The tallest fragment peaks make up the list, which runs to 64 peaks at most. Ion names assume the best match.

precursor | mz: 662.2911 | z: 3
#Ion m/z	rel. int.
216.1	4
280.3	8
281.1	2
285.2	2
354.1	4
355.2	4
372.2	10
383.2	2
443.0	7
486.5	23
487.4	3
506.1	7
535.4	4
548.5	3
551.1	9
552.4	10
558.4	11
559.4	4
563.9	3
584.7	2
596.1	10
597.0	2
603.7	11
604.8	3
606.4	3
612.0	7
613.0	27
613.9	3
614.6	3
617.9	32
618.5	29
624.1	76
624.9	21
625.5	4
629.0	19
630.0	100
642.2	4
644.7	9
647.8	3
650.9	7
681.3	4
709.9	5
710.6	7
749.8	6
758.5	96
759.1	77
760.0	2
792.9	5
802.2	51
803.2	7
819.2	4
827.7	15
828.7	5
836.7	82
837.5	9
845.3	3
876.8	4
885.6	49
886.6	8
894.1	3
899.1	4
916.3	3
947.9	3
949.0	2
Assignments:
* 216.1 = b2
* 285.2 = b3-H3PO4
* 372.2 = b4-H3PO4
* 383.2 = b3
* 486.5 = y8++
* 596.1 = y16-H3PO4+++ or a6
* 624.1 = b6 or y10++
* 630.0 = precursor-H3PO4+++
* 681.3 = y11++
* 709.9 = y12++
* 758.5 = y13++
* 802.2 = y14++
* 836.7 = y15-H3PO4++
* 885.6 = y15++
* 916.3 = b9-H3PO4
Candidates: {"TNS(ph)SPGNFESPLDRPMR": "50%", "TNSS(ph)PGNFESPLDRPMR": "40%", "T(ph)NSSPGNFESPLDRPMR": "5%"}
Localization is not certain.
Precursor neutral mass: 1983.851 Da

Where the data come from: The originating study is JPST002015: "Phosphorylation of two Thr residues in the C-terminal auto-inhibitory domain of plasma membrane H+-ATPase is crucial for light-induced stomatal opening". The sample was taken from Arabidopsis thaliana. Conditions of this sample: material: guard cell protoplasts; extract: phosphopeptides (HAMMOC enrichment). Digest: trypsin. Mass spectrometer used: LTQ Orbitrap. Fragment m/z values are accurate only to about 0.5.